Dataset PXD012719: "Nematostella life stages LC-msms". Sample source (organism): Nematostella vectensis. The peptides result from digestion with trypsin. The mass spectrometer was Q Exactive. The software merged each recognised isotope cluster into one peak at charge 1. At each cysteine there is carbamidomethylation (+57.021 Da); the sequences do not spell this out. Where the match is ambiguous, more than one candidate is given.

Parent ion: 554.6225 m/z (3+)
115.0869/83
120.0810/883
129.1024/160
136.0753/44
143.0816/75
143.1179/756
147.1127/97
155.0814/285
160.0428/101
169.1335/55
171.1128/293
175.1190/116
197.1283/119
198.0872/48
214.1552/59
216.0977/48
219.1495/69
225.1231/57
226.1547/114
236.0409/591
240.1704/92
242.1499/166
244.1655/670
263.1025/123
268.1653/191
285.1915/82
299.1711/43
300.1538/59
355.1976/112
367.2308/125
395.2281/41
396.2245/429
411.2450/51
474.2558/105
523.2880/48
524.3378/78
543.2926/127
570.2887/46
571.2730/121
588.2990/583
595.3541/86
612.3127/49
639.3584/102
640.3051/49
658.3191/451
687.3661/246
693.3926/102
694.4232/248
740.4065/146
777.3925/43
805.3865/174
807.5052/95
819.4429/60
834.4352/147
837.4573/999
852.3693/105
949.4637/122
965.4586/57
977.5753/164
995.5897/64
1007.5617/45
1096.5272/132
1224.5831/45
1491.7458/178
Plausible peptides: {"AVPGIQFDFVNTEPK": 0.99}
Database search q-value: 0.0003
From protein: Hyaluronan/mRNA-binding protein domain-containing protein (NEMVEDRAFT_v1g240667, A7RTY8)
Precursor neutral mass: 1660.846 Da
Matched peaks:
120.0810,imm. F
143.1179,a2
244.1655,y2
588.2990,y5
658.3191,int PGIQFD
396.2245,int PGIQ
171.1128,b2
155.0814,int PG
687.3661,y6
268.1653,b3
1491.7458,y13
242.1499,int IQ
129.1024,y1-H2O
834.4352,y7
1096.5272,y9
543.2926,int PGIQF
367.2308,int VPGI
263.1025,int FD
949.4637,y8
571.2730,y5-NH3
197.1283,int VP
226.1547,y2-H2O
355.1976,y3-H2O
474.2558,y4
147.1127,y1
240.1704,a3
214.1552,int IQ-CO
169.1335,int VP-CO
198.0872,int NT-H2O
216.0977,int NT
570.2887,y5-H2O
1224.5831,y10
299.1711,int GIQ